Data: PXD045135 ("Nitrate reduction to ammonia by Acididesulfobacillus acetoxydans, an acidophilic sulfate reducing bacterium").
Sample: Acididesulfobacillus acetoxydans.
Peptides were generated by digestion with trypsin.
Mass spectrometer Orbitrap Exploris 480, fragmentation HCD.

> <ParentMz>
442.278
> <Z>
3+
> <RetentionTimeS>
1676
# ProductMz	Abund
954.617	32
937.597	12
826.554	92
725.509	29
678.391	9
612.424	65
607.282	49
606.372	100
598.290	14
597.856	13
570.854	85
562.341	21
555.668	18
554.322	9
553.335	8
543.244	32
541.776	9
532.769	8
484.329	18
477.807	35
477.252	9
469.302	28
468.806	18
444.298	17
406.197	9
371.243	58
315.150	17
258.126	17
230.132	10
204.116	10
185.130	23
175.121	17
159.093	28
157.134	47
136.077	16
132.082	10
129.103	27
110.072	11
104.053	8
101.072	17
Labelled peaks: 175.121 is y1 +R, 371.243 is y3 +PV, 484.329 is y4 +I, 612.424 is y5 +K, 725.509 is y6 +I, 826.554 is y7 +T, 954.617 is y8 +Q, 477.807 is y8^2, 570.854 is y9^2 +W, 606.372 is y10^2 +A, 185.130 is b2 +LA, 937.597 is y8-17, 468.806 is y8-18^2, 469.302 is y8-17^2, 562.341 is y9-17^2, 597.856 is y10-17^2, 157.134 is a2, 230.132 is int AW-28, 258.126 is int AW, 315.150 is int WQ, 101.072 is Q immonium, 159.093 is W immonium
Proposed peptide: LAWQTIKIPVR [0.99]
Mods: none
Molecular formula: C63H105N17O14
Monoisotopic mass: 1323.8027 Da
Matched intensity: 74%
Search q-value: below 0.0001
Organism: Acididesulfobacillus acetoxydans
Residues whose order the peaks leave open: P9-V10